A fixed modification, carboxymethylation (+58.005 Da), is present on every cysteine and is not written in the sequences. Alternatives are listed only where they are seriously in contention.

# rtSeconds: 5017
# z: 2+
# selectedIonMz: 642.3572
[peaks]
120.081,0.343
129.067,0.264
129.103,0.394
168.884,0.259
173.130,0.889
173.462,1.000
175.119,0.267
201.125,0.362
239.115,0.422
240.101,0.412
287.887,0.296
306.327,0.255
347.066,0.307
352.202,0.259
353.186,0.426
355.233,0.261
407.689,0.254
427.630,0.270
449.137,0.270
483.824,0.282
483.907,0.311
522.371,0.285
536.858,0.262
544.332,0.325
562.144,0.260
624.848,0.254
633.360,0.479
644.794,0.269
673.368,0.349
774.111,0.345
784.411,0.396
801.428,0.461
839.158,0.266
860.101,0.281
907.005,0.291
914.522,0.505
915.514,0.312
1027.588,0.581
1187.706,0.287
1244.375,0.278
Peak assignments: 175.119 y1+, 544.332 y4+, 673.368 y5+, 801.428 y6+, 914.522 y7+, 1027.588 y8+, 784.411 y6-NH3+, 239.115 b2-H2O+, 240.101 b2-NH3+, 352.202 b3-H2O+, 353.186 b3-NH3+, 633.360 p-H2O++
Top candidate: QQLLQEQQLR
Match probability: 99%
Mods: none; Formula: C54H94N18O18; Matched intensity: 34%; Bonds covered: 6 of 9; Protein's organism: Homo sapiens; Precursor neutral mass: 1282.700 Da

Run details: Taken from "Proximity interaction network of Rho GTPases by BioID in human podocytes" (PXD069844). The sample was taken from Homo sapiens. Experimental condition: material: immortalized podocytes, streptavidin pulldown; treatment: BioID bait Cdc42; genotype: nucleotide-free mutant. For digestion, trypsin was used. Spectrometer: Orbitrap Fusion.